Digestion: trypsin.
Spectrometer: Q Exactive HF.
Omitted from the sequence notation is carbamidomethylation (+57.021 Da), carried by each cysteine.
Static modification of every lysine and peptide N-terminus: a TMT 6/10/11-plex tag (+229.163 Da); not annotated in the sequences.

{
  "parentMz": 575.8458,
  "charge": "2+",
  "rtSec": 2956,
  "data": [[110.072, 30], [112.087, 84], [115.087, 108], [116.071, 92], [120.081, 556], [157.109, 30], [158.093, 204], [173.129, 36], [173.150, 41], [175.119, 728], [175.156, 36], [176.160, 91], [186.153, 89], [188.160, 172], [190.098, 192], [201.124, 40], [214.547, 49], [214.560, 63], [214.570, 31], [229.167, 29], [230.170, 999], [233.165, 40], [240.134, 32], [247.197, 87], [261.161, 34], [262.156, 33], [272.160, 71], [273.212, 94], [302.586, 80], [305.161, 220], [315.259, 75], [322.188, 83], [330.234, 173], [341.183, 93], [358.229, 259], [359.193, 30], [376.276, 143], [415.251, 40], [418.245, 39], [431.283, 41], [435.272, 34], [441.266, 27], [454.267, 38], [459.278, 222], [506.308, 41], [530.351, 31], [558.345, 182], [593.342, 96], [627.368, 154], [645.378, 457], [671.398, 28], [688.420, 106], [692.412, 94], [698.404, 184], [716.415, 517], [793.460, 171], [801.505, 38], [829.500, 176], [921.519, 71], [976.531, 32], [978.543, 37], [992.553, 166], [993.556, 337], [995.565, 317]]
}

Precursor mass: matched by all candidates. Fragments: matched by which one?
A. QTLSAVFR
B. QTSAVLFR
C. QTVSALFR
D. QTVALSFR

The answer is C, QTVSALFR. Matching the b and y ions to the spectrum gives 7 for A, 9 for B, 13 for C and 9 for D.

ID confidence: 0.99
Peak identities: imm. R-NH3 at 112.087 | imm. F at 120.081 | y1-H2O at 157.109 | y1-NH3 at 158.093 | internal TV-CO at 173.129 | y1 at 175.119 | internal TV at 201.124 | cleaved tag at 230.170 | internal LF-CO at 233.165 | internal LF at 261.161 | internal SAL at 272.160 | y2-NH3 at 305.161 | y2 at 322.188 | a1 at 330.234 | b1 at 358.229 | internal TVSA at 359.193 | y3-NH3 at 418.245 | a2 at 431.283 | y3 at 435.272 | b2-H2O at 441.266 | b2 at 459.278 | y4 at 506.308 | a3 at 530.351 | b3 at 558.345 | y5 at 593.342 | b4-H2O at 627.368 | b4 at 645.378 | a5 at 688.420 | y6 at 692.412 | b5-H2O at 698.404 | b5 at 716.415 | y7 at 793.460 | a6 at 801.505 | b6 at 829.500